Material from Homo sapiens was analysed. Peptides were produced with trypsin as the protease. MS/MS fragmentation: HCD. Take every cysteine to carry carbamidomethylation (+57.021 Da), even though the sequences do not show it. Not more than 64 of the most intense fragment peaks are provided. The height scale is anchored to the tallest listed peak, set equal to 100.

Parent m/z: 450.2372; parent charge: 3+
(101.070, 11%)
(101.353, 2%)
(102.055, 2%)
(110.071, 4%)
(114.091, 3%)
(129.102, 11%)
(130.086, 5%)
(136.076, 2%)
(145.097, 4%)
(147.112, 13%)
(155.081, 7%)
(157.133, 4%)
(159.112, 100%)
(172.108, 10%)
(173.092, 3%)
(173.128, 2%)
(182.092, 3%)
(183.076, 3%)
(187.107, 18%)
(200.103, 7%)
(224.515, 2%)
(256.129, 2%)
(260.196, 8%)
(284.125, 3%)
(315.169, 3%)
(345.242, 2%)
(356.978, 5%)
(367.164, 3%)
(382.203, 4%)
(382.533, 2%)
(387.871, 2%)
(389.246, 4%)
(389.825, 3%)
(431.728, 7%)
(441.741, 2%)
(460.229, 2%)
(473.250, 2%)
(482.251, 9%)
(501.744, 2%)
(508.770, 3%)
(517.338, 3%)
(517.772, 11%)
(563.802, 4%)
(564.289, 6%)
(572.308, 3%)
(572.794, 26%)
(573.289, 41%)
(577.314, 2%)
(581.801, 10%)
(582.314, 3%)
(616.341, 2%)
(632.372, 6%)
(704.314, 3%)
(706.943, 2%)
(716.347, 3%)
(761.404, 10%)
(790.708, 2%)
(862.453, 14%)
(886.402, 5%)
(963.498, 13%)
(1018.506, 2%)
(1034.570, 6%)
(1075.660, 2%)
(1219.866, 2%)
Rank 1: SVQATTEN[Deamidated]KELK - very high
Chemical formula: C56H97N15O23
Calculated monoisotopic mass: 1347.6882 Da
Mass error: +1.2 ppm
Matched intensity: 76%
Protein: Delta(3,5)-Delta(2,4)-dienoyl-CoA isomerase, mitochondrial (ECH1, Q13011)
Taxon: Homo sapiens
Precursor neutral mass: 1347.690 Da
Annotation: immonium Q (101.070) | immonium E (102.055) | y1-H2O (129.102) | y1-NH3 (130.086) | int(AT-CO) (145.097) | y1 (147.112) | int(AT-H2O) (155.081) | a2 (159.112) | int(QA-CO) (172.108) | int(AT) (173.092) | b2 (187.107) | int(QA) (200.103) | y2 (260.196) | b3 (315.169) | y7++ (431.728) | y8-H2O++ (473.250) | y8++ (482.251) | y9-H2O++ (508.770) | y4 (517.338) | y9++ (517.772) | y10-H2O++ (572.794) | y10-NH3++ (573.289) | y10++ (581.801) | y6 (761.404) | y7 (862.453) | y8 (963.498)